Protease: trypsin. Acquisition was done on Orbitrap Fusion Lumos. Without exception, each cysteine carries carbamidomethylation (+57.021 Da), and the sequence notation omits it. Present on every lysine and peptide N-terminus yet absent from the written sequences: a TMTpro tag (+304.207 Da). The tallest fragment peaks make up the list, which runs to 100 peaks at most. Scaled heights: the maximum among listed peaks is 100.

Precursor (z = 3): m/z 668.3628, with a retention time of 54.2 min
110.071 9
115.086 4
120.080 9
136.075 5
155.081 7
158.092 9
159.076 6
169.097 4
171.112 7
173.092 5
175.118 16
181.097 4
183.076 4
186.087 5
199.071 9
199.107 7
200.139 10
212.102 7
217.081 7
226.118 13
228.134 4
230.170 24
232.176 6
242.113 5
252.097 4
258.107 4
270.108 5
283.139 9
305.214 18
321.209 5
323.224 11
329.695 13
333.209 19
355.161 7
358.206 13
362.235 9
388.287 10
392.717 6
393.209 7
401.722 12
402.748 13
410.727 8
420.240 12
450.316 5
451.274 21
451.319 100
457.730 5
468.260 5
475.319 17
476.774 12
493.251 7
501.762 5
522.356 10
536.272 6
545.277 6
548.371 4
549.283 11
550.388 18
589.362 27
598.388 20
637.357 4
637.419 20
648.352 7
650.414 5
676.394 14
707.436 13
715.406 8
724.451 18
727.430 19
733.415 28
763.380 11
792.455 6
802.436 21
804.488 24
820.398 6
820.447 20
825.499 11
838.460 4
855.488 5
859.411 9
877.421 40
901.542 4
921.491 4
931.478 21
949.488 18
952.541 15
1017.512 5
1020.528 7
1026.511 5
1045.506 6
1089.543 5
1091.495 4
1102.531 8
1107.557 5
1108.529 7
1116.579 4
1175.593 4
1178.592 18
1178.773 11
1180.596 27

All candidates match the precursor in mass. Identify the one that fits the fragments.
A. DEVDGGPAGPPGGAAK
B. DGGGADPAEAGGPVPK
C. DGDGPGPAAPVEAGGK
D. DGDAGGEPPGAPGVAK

Pick A, DEVDGGPAGPPGGAAK.

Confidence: 0.99
Fragment assignments:
  451.319 y1
  877.421 b6
  804.488 y6
  451.274 y7++
  305.214 cleaved tag
  707.436 y5
  226.118 int(GPA)
  402.748 y6++
  420.240 b1
  763.380 b4
  549.283 b2
  522.356 y2
  859.411 b6-H2O
  283.139 int(GGPA)
  1102.531 b9
  648.352 b3
  212.102 int(GGP)
  1045.506 b8
  820.398 b5
  1017.512 a8
  186.087 int(GGA)
  650.414 y4
  901.542 y7
Probable co-eluting peptide: GLNSGSEASATSSVK/3 at m/z 668.37, with b2 475.319, y2 550.388, b3 589.362, y3 637.419, b4 676.394, y4 724.451, b5 733.415, b6 820.447, y5 825.499, b7 949.488, b8 1020.528, b9 1107.557, b10 1178.592